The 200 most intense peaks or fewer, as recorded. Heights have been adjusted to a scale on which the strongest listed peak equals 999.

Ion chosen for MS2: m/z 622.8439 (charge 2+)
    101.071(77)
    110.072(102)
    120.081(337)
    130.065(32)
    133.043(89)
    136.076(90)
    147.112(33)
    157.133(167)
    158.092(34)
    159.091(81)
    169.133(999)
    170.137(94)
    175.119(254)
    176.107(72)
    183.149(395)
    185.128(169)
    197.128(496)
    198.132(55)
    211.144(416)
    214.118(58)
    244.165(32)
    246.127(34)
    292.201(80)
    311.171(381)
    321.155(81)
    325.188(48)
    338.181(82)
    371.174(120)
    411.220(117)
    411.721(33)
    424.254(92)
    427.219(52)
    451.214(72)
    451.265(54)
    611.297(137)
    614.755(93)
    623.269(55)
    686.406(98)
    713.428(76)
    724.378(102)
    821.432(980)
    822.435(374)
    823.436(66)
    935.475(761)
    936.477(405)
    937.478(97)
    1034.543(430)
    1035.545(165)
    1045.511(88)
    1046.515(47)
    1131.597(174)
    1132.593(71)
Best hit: IPVNPLC(cam)IYR
Certainty: near certain, 99%
Formula: C57H93N15O14S
Error: -1.2 ppm
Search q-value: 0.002
Protein: Antithrombin-III (Serpinc1, P32261)
Position in protein: 48-57
Protein's organism: Mus musculus
Observed mass: 1243.673 Da
Cleavage: one end was not made by the enzyme
Stretches of unproven order: none
Identified fragments:
175.12,y1
338.18,y2
451.27,y3
611.30,y4
724.38,y5
821.43,y6
411.22,y6++
935.48,y7
1034.54,y8
1131.60,y9
211.14,b2
424.25,b4
158.09,y1-NH3
321.16,y2-NH3
292.20,b3-H2O
183.15,a2
169.13,int(PV-CO)
197.13,int(PV)
214.12,int(VN)
311.17,int(PVN)
325.19,int(NPL)
371.17,int(PLC(cam))
133.04,imm C(cam)
136.08,imm Y
170.14,int(PV-CO) M+1
198.13,int(PV) M+1
411.72,y6++ M+1
822.44,y6 M+1
823.44,y6 M+2
936.48,y7 M+1
937.48,y7 M+2
1035.55,y8 M+1
1132.59,y9 M+1

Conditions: This one is from Mus musculus. The study used heparin affinity proteomics to identify heparin-binding proteins in pancreas and plasma of normal mice and mice with caerulein-induced acute pancreatitis. This dataset covers the heparin-bound fraction of plasma from normal mice and mice with acute pancreatitis. Sample conditions: strain: CD1; material: plasma; extract: heparin-bound fraction; health: normal pancreas. The proteins underwent trypsin digestion. The peptides were measured on Q Exactive.